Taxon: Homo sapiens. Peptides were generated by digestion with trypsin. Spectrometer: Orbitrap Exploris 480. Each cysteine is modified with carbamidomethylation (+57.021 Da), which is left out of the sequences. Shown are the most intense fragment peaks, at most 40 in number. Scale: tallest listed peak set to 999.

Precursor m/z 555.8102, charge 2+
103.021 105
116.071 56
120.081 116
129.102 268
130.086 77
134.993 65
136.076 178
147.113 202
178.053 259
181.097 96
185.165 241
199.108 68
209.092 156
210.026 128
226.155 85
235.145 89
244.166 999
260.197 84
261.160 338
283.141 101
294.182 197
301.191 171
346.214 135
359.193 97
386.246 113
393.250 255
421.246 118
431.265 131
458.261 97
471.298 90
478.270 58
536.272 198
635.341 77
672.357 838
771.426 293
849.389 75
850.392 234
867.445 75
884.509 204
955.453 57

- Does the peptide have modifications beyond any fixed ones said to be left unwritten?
  No modification to report.

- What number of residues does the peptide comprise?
  Residue count: 10.

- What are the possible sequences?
  1. EPLVDVVDPK - confident, 99%

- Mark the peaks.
  129.102 (y1-H2O), 130.086 (y1-NH3), 147.113 (y1), 199.108 (a2), 209.092 (b2-H2O), 226.155 (y2-H2O), 244.166 (y2), 359.193 (y3), 421.246 (b4-H2O), 458.261 (y4), 536.272 (b5-H2O), 635.341 (b6-H2O), 672.357 (y6), 771.426 (y7), 867.445 (b8), 884.509 (y8)

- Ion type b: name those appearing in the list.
  b8.

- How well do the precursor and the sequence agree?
  A theoretical m/z of 555.8057 puts the error at +8.1 ppm.

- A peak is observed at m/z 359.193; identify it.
  m/z 359.193: y3, the last 3 residues (DPK), charge 1+.

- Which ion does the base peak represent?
  mz=244.166; ion=y2; description=the last 2 residues (PK), charge 1+